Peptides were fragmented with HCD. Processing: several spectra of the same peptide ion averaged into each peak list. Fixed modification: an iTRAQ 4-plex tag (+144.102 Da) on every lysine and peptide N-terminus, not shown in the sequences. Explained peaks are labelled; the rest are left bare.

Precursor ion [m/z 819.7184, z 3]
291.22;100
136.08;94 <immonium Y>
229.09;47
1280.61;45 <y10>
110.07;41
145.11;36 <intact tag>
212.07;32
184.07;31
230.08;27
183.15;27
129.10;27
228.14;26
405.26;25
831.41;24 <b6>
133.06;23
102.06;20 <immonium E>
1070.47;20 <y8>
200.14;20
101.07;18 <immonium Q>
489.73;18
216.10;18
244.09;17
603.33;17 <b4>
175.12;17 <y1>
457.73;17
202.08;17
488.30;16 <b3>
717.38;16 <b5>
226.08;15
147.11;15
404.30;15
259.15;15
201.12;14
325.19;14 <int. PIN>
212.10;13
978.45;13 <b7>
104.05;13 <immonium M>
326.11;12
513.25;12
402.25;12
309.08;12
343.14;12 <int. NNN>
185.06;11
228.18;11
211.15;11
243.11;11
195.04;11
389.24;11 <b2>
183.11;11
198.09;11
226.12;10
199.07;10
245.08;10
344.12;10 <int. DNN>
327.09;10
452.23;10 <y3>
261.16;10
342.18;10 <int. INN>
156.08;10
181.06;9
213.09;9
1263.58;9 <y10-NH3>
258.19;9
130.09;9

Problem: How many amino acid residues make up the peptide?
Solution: It contains 19 residues.

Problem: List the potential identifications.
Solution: MLVDNNM(ox)QAPINNNFEYNR (confidence 99%)